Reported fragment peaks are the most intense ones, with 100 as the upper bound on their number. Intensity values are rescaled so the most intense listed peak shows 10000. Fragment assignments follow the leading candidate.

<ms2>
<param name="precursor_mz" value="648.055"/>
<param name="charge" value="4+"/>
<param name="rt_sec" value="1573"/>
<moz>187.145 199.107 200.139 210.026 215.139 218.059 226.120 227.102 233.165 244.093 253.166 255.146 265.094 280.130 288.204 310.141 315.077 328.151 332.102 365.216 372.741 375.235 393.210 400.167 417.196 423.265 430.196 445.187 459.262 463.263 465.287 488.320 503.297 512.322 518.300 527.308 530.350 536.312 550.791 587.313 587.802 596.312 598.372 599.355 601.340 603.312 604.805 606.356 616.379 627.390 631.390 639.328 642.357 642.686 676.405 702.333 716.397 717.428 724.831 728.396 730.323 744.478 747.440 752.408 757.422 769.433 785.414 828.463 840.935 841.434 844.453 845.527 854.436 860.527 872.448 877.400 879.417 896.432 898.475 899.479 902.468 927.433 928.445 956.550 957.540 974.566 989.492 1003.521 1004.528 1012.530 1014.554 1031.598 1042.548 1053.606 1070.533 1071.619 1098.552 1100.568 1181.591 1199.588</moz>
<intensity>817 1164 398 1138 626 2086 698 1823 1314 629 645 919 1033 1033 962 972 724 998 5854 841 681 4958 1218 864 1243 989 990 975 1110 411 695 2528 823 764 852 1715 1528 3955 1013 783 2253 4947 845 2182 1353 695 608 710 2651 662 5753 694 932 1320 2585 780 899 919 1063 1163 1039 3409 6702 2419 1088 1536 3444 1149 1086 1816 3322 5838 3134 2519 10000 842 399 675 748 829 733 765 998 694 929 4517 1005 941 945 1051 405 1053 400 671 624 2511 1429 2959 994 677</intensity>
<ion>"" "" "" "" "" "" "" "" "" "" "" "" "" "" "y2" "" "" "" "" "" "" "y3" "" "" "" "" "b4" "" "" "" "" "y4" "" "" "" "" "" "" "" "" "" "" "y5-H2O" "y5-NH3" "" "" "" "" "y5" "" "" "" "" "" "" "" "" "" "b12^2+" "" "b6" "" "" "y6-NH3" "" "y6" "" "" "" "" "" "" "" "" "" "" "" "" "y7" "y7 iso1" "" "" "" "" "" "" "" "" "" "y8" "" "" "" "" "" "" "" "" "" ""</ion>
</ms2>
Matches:
* ADKDYHFKVDNDENEH[Oxidation]QLSLR (about even, 40%)
* another sequence or form (about even, 60%)
Measured neutral mass: 2588.191 Da

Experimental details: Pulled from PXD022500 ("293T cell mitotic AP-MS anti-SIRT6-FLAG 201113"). Organism of origin: Homo sapiens. Sample conditions: strain: HEK293T; material: cells; treatment: paclitaxel (mitotic arrest); time: mitosis; medium: DMEM with 10% fetal bovine serum; extract: anti-FLAG immunoprecipitation, in-gel digest. Enzymatic digestion was performed using trypsin. MS instrument: Q Exactive HF | fragmentation: HCD.